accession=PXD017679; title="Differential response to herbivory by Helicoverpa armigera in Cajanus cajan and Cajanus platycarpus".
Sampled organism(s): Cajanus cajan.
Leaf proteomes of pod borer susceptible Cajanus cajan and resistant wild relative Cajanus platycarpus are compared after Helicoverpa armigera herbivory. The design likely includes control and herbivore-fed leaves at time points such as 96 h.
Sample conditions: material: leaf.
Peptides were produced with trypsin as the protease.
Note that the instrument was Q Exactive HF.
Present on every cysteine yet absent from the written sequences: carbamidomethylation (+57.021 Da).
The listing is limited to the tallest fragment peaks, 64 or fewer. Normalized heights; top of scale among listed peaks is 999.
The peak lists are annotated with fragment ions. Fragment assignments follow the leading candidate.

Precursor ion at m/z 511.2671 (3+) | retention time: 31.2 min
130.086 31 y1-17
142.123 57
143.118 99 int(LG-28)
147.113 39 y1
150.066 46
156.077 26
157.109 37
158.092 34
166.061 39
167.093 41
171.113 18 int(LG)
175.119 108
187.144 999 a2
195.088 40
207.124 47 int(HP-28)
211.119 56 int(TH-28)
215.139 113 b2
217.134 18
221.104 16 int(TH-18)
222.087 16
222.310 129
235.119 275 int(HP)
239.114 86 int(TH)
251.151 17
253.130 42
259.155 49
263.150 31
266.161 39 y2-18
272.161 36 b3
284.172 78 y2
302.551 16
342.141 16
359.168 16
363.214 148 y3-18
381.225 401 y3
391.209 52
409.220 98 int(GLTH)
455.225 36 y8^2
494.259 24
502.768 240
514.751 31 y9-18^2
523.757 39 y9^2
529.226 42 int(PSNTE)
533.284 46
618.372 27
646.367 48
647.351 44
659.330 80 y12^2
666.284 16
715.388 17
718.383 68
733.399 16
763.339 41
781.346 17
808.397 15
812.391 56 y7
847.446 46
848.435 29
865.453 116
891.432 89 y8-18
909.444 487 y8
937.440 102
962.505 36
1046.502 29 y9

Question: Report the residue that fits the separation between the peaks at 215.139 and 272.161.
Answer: Here the gap is 57.022, a match for glycine (G) with its residue mass of 57.021.

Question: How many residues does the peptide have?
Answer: 14 amino acid residues.

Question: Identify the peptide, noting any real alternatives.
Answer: TLGLTHPSNTEPHK [confident, 99%]

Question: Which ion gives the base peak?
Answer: Peak m/z 187.144 -> a2: the first 2 residues (TL), charge 1+, minus CO.

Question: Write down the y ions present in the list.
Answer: y1, y2, y3, y7, y8, y9 and y12.

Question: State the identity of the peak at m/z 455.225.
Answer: m/z 455.225 is due to y8^2, that is, the last 8 residues (PSNTEPHK), charge 2+.